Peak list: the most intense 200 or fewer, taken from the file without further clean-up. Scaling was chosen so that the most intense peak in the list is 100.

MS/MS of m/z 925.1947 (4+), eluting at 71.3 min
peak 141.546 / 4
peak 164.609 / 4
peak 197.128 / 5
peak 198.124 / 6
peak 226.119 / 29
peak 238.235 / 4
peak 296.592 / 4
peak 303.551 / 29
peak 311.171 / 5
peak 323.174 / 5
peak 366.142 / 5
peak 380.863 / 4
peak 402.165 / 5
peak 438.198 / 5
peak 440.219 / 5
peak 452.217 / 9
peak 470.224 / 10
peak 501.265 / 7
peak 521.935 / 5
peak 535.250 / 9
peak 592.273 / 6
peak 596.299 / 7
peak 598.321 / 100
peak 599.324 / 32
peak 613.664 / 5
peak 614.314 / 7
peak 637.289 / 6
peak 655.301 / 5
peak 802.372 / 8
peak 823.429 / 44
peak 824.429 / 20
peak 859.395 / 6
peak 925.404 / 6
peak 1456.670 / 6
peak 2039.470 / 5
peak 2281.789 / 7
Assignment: TGDAGPVGP(ox)P(ox)GP(ox)PGPPGPP(ox)GPPSGGFDFSFLPQPPQEK
ID confidence: speculative
Lower-ranked matches: TGDAGPVGPP(ox)GP(ox)P(ox)GPPGP(ox)PGPPSGGFDFSFLPQPPQEK - speculative; TGDAGPVGP(ox)P(ox)GPP(ox)GPPGP(ox)PGPPSGGFDFSFLPQPPQEK - speculative; TGDAGPVGPP(ox)GP(ox)PGPP(ox)GP(ox)PGPPSGGFDFSFLPQPPQEK - speculative
Observed mass: 3696.750 Da
Labelled peaks for the first candidate:
| m/z | ion |
|---|---|
| 197.128 | int(PV) |
| 198.124 | int(PQ-CO) |
| 226.119 | int(PQ) |
| 311.171 | int(GPVG) |
| 323.174 | int(PQP) |
| 402.165 | b5 |
| 438.198 | int(P(ox)GP(ox)PG) |
| 452.217 | int(PPQE) |
| 501.265 | y4 |
| 535.250 | int(P(ox)GP(ox)PGP) |
| 598.321 | y5 |
| 599.324 | y5 M+1 |
| 637.289 | b8-H2O |
| 655.301 | b8 |
| 823.429 | y7 |
| 824.429 | y7 M+1 |
| 1456.670 | b17 |

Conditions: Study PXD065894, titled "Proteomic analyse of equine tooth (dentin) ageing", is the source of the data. Sample origin: Equus caballus. Sample conditions: material: dentin. Digestion: trypsin. The measurements were made on Q Exactive HF.